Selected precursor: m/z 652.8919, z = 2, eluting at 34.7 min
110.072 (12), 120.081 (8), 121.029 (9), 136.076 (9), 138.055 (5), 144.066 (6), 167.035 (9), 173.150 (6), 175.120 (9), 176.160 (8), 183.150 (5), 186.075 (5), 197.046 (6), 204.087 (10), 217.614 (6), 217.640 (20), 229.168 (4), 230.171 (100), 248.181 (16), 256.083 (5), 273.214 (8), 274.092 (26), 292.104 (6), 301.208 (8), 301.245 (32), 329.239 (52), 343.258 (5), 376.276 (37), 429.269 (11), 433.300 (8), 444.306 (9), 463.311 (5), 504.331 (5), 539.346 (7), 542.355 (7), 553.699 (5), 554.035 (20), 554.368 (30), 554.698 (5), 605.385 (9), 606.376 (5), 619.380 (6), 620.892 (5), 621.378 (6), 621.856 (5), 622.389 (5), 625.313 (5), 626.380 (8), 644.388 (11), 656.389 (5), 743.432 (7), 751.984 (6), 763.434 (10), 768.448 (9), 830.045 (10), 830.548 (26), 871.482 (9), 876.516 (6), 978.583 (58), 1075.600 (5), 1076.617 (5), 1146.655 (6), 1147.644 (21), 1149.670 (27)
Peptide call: [TMT6plex]-AQLGSWGK[TMT6plex]
Match confidence: 90%
Modifications: a TMT 6/10/11-plex tag on the N-terminus and a TMT 6/10/11-plex tag on K8 | Chemical formula: C54[13C]8H99N13[15N]2O15 | Precursor mass error: +2.9 ppm | Explained intensity: 26% | Bonds covered: 6 of 7 | Measured neutral mass: 1303.769 Da | Stretches of unproven order: G4-S5
Annotated peaks:
230.17: cleaved tag
273.21: a1
301.21: b1
376.28: y1
429.27: b2
433.30: y2
542.36: b3
619.38: y3
644.39: parent-NH3++
763.43: y5
876.52: y6

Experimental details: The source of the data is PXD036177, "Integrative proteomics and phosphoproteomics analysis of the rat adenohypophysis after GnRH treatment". The material is from Rattus norvegicus. Enzyme: trypsin. The instrument in this experiment was Q Exactive HF; ions were fragmented by HCD.